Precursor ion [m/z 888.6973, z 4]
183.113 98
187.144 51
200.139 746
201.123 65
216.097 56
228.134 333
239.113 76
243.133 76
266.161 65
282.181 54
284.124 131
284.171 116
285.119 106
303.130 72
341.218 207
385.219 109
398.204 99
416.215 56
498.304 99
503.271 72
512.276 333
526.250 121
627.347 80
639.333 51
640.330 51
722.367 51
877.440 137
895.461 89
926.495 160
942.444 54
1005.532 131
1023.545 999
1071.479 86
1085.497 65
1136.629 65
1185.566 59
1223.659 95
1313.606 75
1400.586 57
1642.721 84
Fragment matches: 1023.545 (y9); 200.139 (a2); 228.134 (b2); 512.276 (y9 2+); 341.218 (b3); 926.495 (y8); 1005.532 (y9-H2O); 284.124 (internal PGE); 526.250 (internal PGELE); 284.171 (y2); 385.219 (y3); 285.119 (internal SNT-H2O); 498.304 (y4); 183.113 (internal LS-H2O); 1223.659 (y11); 627.347 (y5); 243.133 (internal IE); 239.113 (internal TH); 503.271 (y9-H2O 2+); 303.130 (internal SNT); 266.161 (y2-H2O); 1136.629 (y10); 201.123 (internal LS); 416.215 (internal LSNT); 216.097 (internal NT); 639.333 (internal PGELEL)
First choice: NLLSNTIEITSQNHGFAVEMESLPGELELTHK
Match confidence: fairly high
Modified residues: none | Molecular formula: C154H247N41O53S | Theoretical neutral mass: 3550.7614 Da | Precursor mass error: -0.4 ppm | Explained intensity: 82% | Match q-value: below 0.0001 | Protein match: Carbamoyl phosphate synthase small chain (carA, Q8KGA2) | Residues: 286-317 | Species: Chlorobaculum tepidum | Observed mass: 3550.760 Da

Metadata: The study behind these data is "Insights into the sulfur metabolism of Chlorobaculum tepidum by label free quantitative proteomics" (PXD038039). Source organism: Chlorobaculum tepidum TLS. Sample details: material: whole cell lysate; time: 20 hours post incubation. Proteolysis was carried out with trypsin. For these spectra the fragmentation method was HCD.